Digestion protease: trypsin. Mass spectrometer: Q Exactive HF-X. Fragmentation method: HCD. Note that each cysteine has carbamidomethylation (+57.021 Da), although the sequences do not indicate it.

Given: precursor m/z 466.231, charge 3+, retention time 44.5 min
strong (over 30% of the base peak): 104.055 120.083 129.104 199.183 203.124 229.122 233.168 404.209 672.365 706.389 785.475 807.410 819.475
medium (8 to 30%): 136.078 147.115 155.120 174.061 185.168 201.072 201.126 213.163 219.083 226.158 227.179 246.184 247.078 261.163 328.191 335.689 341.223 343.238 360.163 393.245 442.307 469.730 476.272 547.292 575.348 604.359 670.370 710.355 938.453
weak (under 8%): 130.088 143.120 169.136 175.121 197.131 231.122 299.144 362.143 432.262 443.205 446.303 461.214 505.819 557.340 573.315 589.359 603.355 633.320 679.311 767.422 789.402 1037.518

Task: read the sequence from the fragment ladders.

The precursor is at m/z 466.231, its charge is 3+, and its neutral mass is 1395.671 Da.

y series, read from the C-terminus, starting from water plus a proton (19.018):
y1 147.115: +128.097 = K
y3 432.262: +285.147 = a gap, perhaps E + R, or V + W
y4 547.292: +115.030 = D
y5 710.355: +163.063 = Y
y6 807.410: +97.055 = P
y7 938.453: +131.043 = M
y8 1037.518: +99.065 = V
The whole peptide (MH+) lies 359.16 above the last y ion, matching a gap, left open

b ladder, read from the N-terminal end, beginning with a proton (1.007):
b2 247.078: +246.071 = a gap, perhaps D + M
b3 360.163: +113.085 = L/I

Together the steps give [246.071]LVMPYD[285.147]K, with each open stretch written as its mass. L = Leu or Ile.

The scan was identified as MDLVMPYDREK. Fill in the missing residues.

The gap of 246.071 is MD, calculated 246.067.
The gap of 285.147 is RE, calculated 285.144.
Total: 1395.653 Da calculated, 1395.671 Da from the precursor.

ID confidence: high, 99%
Identified fragments: y6 (807.410), imm(M) (104.055), y6++ (404.209), y1-H2O (129.104), imm(Y) (136.078), y7 (938.453), b2 (247.078), int DLV (328.191), y7++ (469.730), y1 (147.115), a2 (219.083), y5 (710.355), b3 (360.163), y4 (547.292), y7-NH3++ (461.214), y1-NH3 (130.088), y3 (432.262), y8 (1037.518), y10++ (633.320), y6-H2O (789.402)